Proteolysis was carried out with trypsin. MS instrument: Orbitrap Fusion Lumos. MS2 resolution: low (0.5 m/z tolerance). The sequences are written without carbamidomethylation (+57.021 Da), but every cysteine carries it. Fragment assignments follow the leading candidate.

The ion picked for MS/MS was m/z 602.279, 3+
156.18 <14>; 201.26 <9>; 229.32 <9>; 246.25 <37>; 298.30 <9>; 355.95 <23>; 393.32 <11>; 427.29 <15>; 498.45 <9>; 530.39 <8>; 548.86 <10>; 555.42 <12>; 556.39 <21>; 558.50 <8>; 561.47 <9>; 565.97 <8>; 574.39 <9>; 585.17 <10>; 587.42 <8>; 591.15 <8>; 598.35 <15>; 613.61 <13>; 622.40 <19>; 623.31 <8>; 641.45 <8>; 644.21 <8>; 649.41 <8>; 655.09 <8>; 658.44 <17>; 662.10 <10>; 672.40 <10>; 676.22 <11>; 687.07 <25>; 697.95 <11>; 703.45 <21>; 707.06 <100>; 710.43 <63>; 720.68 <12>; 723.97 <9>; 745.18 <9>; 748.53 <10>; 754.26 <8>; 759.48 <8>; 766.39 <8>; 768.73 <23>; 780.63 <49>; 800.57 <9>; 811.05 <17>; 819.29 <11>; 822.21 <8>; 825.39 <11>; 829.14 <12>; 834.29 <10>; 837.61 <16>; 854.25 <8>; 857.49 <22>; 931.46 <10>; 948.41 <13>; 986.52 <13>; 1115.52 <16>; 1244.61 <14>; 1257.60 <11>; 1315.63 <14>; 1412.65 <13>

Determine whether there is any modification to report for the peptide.
Nope.

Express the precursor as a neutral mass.
Subtract 1.00728 from the m/z and multiply the result by 3: 1803.815 Da.

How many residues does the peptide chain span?
It contains 15 residues.

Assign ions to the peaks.
156.18 [y(1) +H]; 498.45 [y(4) +LTK]; 710.43 [y(6) +PD]; 355.95 [y(6)++]; 857.49 [y(7) +F]; 986.52 [y(8) +E]; 1115.52 [y(9) +E]; 558.50 [y(9)++]; 1244.61 [y(10) +E]; 1315.63 [y(11) +A]; 658.44 [y(11)++]; 1412.65 [y(12) +P]; 707.06 [y(12)++]; 780.63 [y(13)++ +F]; 837.61 [y(14)++ +N]; 246.25 [b(2) +MN]; 393.32 [b(3) +F]; 819.29 [b(7)]; 948.41 [b(8) +E]; 825.39 [b(14)++]; 649.41 [y(11)-H2O++]; 697.95 [y(12)-H2O++]; 672.40 [b(6)-H2O]

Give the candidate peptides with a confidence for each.
MNFPAEEEFPDLTKH (99%)

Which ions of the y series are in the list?
y1, y4, y6, y7, y8, y9, y10, y11, y12, y13 and y14.

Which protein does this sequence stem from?
Creatine kinase M-type (CKM, A0A6J0T6F6), residues 12 to 26.